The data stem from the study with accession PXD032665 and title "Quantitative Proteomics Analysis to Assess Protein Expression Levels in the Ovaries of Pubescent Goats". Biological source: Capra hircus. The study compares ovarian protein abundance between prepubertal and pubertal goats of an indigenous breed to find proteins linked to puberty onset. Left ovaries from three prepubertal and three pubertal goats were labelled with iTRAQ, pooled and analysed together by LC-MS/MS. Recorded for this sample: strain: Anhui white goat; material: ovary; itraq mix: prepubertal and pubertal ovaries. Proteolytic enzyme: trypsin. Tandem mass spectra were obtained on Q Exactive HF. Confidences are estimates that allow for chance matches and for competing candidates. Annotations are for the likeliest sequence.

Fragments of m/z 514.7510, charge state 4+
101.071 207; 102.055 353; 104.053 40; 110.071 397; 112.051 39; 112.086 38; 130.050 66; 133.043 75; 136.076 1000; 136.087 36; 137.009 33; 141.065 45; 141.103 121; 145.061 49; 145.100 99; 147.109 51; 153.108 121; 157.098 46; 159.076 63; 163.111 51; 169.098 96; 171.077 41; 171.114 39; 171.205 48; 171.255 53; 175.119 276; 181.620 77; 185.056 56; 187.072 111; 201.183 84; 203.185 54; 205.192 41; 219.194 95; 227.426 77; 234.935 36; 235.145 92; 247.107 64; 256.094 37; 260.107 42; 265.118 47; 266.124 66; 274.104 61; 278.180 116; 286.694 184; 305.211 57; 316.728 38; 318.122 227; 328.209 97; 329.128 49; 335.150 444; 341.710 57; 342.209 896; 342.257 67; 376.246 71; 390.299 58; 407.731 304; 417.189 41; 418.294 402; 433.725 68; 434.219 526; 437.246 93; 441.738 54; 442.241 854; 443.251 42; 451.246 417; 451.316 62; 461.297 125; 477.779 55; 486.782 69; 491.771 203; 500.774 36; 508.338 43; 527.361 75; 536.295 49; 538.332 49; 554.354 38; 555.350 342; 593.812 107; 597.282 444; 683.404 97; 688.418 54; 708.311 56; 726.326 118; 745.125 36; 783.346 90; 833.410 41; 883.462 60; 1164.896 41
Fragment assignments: y1 175.119, y2 335.150, y3 434.219, y4 597.282, y5 726.326, y6 783.346, b1 418.294, b2 555.350, b2++ 278.180, b3 683.404, b3++ 342.209, b4++ 407.731, b5++ 451.246, b6++ 500.774, b7++ 536.295, b8++ 593.812, y2-NH3 318.122, y3-NH3 417.189, y5-H2O 708.311, b5-H2O 883.462, b5-H2O++ 442.241, b6-H2O++ 491.771, a1 390.299, a2 527.361, int SG 145.061, int AD-CO 159.076, int VA 171.114, int AD 187.072, int ADS-H2O 256.094, int QM 260.107, int HQ 266.124, int ADS 274.104, immonium Q 101.071, immonium E 102.055, immonium M 104.053, immonium H 110.071, immonium R-NH3 112.086, immonium C(cam) 133.043, immonium Y 136.076, intact tag 305.211
Candidates:
1) [+304.2054]-LHQMSVADSGEYVC[+57.0215]R 99%
PTMs: an iTRAQ 8-plex tag on the N-terminus and carbamidomethylation on C14
Chemical formula: C79[13C]7H138N25[15N]O28S2
Bonds covered: 14 of 14
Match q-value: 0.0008